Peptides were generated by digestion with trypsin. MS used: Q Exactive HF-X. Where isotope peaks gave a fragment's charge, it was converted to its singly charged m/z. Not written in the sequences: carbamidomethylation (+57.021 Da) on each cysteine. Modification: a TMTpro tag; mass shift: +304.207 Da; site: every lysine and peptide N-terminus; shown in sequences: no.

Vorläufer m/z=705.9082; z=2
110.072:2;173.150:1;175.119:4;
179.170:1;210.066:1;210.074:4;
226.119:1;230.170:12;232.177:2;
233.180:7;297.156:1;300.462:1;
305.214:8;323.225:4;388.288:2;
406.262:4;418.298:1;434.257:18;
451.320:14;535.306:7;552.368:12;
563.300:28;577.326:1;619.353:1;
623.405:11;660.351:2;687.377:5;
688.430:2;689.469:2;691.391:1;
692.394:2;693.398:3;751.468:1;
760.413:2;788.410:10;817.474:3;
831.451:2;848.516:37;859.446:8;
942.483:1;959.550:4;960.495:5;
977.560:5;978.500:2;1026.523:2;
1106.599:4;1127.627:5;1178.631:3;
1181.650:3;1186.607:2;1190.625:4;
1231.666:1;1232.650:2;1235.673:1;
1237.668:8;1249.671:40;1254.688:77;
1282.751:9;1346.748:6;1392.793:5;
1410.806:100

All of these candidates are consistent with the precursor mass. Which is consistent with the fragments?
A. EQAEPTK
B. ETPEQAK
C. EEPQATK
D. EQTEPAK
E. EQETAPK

Best fit: C

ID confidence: 99%
Peaks accounted for: 297.156 (internal-PQA) | 305.214 (intact tag) | 406.262 (a1) | 434.257 (b1) | 451.320 (y1) | 535.306 (a2) | 552.368 (y2) | 563.300 (b2) | 623.405 (y3) | 660.351 (b3) | 751.468 (y4) | 760.413 (a4) | 788.410 (b4) | 831.451 (a5) | 848.516 (y5) | 859.446 (b5) | 942.483 (b6-H2O) | 959.550 (y6-H2O) | 960.495 (b6) | 977.560 (y6) | 1410.806 (precursor)